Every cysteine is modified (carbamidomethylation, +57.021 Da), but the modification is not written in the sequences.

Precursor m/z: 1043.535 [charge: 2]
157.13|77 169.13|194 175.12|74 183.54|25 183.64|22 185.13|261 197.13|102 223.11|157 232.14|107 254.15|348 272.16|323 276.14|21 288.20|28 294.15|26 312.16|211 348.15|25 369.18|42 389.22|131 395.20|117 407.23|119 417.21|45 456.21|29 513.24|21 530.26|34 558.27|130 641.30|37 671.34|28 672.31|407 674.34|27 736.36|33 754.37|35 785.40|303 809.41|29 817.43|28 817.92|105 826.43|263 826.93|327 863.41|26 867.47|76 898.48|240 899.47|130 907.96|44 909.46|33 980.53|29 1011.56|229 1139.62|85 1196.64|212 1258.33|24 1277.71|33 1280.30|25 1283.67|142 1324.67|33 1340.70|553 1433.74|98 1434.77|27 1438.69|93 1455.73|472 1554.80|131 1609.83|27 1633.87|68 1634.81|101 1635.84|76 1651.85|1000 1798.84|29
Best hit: IASYPVDGSGQLLINYYGR
Certainty: almost certain, 99%
Mods: none | Formula: C95H144N24O29 | Calculated monoisotopic mass: 2085.0531 Da | Backbone bonds with an ion: 17 of 18 | Protein: Adenylate/guanylate cyclase domain-containing protein (B9G79_06105, A0A1Z3N6U3) | Location: 393-411 | Order not fixed by the main ion series: I1-A2
Annotation: 175.12 is y1 | 232.14 is y2 | 395.20 is y3 | 558.27 is y4 | 672.31 is y5 | 785.40 is y6 | 898.48 is y7 | 1011.56 is y8 | 1139.62 is y9 | 1196.64 is y10 | 1283.67 is y11 | 1340.70 is y12 | 1455.73 is y13 | 1554.80 is y14 | 1651.85 is y15 | 826.43 is y15 2+ | 907.96 is y16 2+ | 185.13 is b2 | 272.16 is b3 | 1438.69 is y13-NH3 | 1634.81 is y15-NH3 | 817.43 is y15-H2O 2+ | 817.92 is y15-NH3 2+ | 254.15 is b3-H2O | 417.21 is b4-H2O | 157.13 is a2 | 169.13 is PV-CO internal | 197.13 is PV internal | 312.16 is PVD internal | 348.15 is SYP internal | 369.18 is PVDG internal | 456.21 is PVDGS internal | 826.93 is y15 2+ isotope

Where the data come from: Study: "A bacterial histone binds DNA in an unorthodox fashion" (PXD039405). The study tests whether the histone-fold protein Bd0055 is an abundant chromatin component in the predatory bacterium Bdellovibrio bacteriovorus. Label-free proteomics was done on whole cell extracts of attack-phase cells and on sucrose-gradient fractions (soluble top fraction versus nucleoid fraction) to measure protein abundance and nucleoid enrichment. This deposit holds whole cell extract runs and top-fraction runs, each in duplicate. Experimental condition: organism: Bdellovibrio bacteriovorus; material: cells; extract: whole cell extract; method: Q Exactive, HCD, 120 min gradient. Proteins were subjected to digestion with trypsin. Ion dissociation was performed by HCD.